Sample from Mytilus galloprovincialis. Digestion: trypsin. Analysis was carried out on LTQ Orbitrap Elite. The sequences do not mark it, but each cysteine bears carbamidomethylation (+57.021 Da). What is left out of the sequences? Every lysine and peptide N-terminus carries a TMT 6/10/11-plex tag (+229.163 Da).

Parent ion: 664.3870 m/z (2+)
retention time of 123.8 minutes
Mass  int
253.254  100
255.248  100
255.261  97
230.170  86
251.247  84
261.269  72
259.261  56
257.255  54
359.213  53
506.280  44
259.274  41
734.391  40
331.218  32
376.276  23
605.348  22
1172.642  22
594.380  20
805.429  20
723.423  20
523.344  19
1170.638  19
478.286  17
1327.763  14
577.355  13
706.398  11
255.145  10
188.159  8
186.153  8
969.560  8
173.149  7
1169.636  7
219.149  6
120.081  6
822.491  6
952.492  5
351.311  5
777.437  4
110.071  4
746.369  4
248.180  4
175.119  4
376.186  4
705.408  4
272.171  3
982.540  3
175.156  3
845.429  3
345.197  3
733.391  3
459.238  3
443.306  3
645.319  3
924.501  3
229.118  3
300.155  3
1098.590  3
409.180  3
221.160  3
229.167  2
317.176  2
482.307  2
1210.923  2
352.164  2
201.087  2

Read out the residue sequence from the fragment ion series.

With m/z 664.3870 and charge 2+, the precursor has a neutral mass of 1326.759 Da.

y series read C-terminus first; origin at water plus a proton (19.018):
y1 376.276: +357.258 = K(+229.16)
y2 523.344: +147.068 = F
y3 594.380: +71.036 = A
y4 723.423: +129.043 = E
y5 822.491: +99.068 = V
y6 969.560: +147.069 = F
Step from the last y ion to MH+: 358.21 = E with the terminal +229.16

b series, read from the N-terminus, beginning at a proton (1.007):
b1 359.213: +358.206 = E with the terminal +229.16
b2 506.280: +147.067 = F
b3 605.348: +99.068 = V
b4 734.391: +129.043 = E
b5 805.429: +71.038 = A
b6 952.492: +147.063 = F
Gap between the last b ion and the whole peptide (MH+, less water): 357.26 = K(+229.16)

Sequence matched: EFVEAFK (theoretical mass 1326.759 Da).

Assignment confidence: 99%
Annotated peaks: [(120.081, "Imm-F"), (230.170, "intact tag"), (300.155, "internal-VEA"), (331.218, "a1"), (359.213, "b1"), (376.186, "internal-FVE"), (376.276, "y1"), (478.286, "a2"), (506.280, "b2"), (523.344, "y2"), (577.355, "a3"), (594.380, "y3"), (605.348, "b3"), (705.408, "y4-H2O"), (706.398, "y4-NH3"), (723.423, "y4"), (734.391, "b4"), (777.437, "a5"), (805.429, "b5"), (822.491, "y5"), (924.501, "a6"), (952.492, "b6"), (969.560, "y6"), (1327.763, "prec")]
Apparently also in the isolation window: DNWTVPLPR [z=2] - y1 175.119, y2 272.171, b2 459.238, y4 482.307, b3 645.319, b4 746.369, b5 845.429, y8 982.540